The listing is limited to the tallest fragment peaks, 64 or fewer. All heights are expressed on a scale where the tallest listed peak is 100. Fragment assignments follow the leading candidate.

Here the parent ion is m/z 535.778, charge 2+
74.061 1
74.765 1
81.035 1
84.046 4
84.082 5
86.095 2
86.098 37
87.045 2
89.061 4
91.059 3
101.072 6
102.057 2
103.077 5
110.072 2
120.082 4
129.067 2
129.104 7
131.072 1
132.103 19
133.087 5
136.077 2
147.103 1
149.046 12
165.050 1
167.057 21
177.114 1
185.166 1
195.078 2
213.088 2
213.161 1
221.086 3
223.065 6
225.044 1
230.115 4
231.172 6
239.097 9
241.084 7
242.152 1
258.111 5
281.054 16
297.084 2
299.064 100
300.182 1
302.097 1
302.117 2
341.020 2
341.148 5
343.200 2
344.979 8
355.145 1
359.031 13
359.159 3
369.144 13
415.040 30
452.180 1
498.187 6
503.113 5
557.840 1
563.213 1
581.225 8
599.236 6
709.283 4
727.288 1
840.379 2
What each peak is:
- 132.103: y(1)
- 231.172: y(2)
- 241.084: b(2)
- 369.144: b(3)
- 498.187: b(4)
- 599.236: b(5)
- 840.379: b(7)
- 213.161: y(2)-H2O
- 581.225: b(5)-H2O
- 709.283: b(6)-H2O
- 84.046: a(1)
- 213.088: a(2)
- 341.148: a(3)
- 343.200: int(TQI)
- 359.159: int(QET)
- 74.061: Imm-T
- 86.098: Imm-L/I
- 101.072: Imm-Q
- 102.057: Imm-E
Shortlist: {"[-17.0265]-QEQETQIVL": 0.99}
PTMs: cyclisation to pyroglutamate on the N-terminus
Molecular formula: C46H75N11O18
Matched intensity: 31%
Backbone bonds with an ion: 6 of 8
Source protein: Bifunctional 3'-5' exonuclease/ATP-dependent helicase WRN (WRN, Q14191)
Residues: 1148-1156
Precursor neutral mass: 1069.541 Da

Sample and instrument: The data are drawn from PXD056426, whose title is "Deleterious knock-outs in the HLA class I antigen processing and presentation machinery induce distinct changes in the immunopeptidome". Material from Homo sapiens was analysed. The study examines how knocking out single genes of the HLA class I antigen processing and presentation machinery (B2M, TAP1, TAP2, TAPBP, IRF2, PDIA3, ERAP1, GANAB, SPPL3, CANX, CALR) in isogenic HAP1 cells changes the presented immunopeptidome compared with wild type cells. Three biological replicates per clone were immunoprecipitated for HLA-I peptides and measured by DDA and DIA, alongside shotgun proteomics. Sample details: strain: HAP1; material: cultured cells; extract: HLA class I immunopeptides (W6/32 immunoprecipitation). Protease: none. Instrument: Q Exactive HF, HCD.